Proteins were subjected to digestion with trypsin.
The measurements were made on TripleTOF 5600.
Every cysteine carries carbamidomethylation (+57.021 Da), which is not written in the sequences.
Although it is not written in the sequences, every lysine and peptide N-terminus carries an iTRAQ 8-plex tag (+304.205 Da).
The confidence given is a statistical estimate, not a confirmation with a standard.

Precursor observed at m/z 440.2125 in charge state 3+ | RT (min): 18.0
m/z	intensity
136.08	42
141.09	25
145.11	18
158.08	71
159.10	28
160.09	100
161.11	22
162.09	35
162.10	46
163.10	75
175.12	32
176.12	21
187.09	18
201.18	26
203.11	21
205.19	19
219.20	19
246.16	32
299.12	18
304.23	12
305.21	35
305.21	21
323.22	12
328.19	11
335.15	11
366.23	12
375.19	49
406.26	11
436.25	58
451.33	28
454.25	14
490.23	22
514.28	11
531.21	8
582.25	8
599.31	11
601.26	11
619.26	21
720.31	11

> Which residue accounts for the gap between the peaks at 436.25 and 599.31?
Subtraction gives 163.06, which matches the residue mass of tyrosine (Y) (163.06).

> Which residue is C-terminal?
Arginine [R].

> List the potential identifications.
MYTEDEAR
Match confidence: almost certain
Close rivals: -

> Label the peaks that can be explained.
  136.08 immonium Y
  175.12 y1
  246.16 y2
  305.21 tag ion
  375.19 y3
  436.25 b1
  490.23 y4
  599.31 b2
  601.26 y5-H2O
  619.26 y5
  720.31 y6

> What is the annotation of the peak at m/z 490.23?
At m/z 490.23 the ion is y4, which denotes the last 4 residues (DEAR), charge 1+.

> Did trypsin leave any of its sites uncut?
Missed sites: 0.